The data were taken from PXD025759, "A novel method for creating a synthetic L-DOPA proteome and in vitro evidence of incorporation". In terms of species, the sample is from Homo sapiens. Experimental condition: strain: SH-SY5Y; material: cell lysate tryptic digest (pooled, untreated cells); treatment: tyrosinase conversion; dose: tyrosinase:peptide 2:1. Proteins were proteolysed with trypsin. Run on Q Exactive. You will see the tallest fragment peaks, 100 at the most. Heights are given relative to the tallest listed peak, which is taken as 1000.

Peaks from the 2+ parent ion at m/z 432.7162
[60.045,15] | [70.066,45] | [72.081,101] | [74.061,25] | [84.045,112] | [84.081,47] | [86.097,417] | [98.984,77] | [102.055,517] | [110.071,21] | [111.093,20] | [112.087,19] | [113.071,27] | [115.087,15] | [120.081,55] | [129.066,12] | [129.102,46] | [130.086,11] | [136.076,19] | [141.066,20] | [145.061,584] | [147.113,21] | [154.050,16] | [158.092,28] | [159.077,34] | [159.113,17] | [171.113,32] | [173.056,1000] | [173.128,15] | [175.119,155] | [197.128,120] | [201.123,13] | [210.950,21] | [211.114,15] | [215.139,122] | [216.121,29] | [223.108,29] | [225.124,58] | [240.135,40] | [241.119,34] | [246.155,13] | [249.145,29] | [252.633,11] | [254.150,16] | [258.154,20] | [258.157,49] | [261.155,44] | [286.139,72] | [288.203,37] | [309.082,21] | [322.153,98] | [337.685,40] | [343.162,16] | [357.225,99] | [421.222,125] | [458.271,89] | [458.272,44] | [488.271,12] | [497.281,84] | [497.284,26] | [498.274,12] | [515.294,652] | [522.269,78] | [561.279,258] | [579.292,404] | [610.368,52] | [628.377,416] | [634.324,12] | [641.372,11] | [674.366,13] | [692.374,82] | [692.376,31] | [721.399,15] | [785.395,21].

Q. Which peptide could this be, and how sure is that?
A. [+43.0058]-ELGTVM[+15.9949]R
Chance of being right: 0.90

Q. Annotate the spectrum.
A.
| m/z | ion |
|---|---|
| 175.119 | y_1+ |
| 322.153 | y_2+ |
| 421.222 | y_3+ |
| 522.269 | y_4+ |
| 579.292 | y_5+ |
| 692.376 | y_6+ |
| 173.056 | b_1+ |
| 286.139 | b_2+ |
| 343.162 | b_3+ |
| 158.092 | y_1-NH3+ |
| 258.157 | y_2-CH4SO+ |
| 357.225 | y_3-CH4SO+ |
| 458.272 | y_4-CH4SO+ |
| 252.633 | y_4-H2O++ |
| 515.294 | y_5-CH4SO+ |
| 561.279 | y_5-H2O+ |
| 628.377 | y_6-CH4SO+ |
| 674.366 | y_6-H2O+ |
| 337.685 | y_6-H2O++ |
| 145.061 | a_1+ |
| 141.066 | internal GT-H2O |
| 159.077 | internal GT |
| 171.113 | internal LG |
| 173.128 | internal TV-CO |
| 201.123 | internal TV |
| 72.081 | imm V |
| 74.061 | imm T |
| 84.045 | imm E-H2O |
| 86.097 | imm L/I |
| 102.055 | imm E |
| 112.087 | imm R-NH3 |